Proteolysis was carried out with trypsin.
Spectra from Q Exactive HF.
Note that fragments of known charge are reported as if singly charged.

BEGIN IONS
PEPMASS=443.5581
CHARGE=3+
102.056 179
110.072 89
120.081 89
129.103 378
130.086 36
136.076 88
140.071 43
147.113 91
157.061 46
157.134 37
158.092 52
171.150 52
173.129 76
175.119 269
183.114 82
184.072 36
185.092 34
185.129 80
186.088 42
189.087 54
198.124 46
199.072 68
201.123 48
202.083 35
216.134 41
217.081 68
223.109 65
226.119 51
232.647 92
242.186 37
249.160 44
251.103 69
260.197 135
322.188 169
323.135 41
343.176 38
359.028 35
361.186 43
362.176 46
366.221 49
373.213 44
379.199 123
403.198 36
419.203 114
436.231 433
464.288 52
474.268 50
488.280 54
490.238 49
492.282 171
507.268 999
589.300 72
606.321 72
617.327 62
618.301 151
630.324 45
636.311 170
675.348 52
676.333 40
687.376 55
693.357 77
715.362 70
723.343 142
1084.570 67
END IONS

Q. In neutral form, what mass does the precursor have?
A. The neutral mass is 1327.652 Da, from (m/z − 1.00728) × 3.

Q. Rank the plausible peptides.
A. KSYINSEANFR [confident, 99%]

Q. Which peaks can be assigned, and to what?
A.
102.056 → imm E
120.081 → imm F
136.076 → imm Y
158.092 → y1-NH3
175.119 → y1
184.072 → internal NS-H2O
186.088 → internal AN
189.087 → internal SE-CO
198.124 → b2-H2O
199.072 → internal SE-H2O
202.083 → internal NS
216.134 → b2
217.081 → internal SE
223.109 → internal SY-CO
251.103 → internal SY
322.188 → y2
361.186 → b3-H2O
362.176 → y6^2+
379.199 → b3
436.231 → y3
464.288 → a4
474.268 → b4-H2O
490.238 → y4-NH3
492.282 → b4
507.268 → y4
589.300 → b5-NH3
606.321 → b5
618.301 → y5-H2O
636.311 → y5
675.348 → b6-H2O
676.333 → b6-NH3
693.357 → b6
723.343 → y6

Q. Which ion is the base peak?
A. The identity of the m/z 507.268 peak is y4: the last 4 residues (ANFR), charge 1+.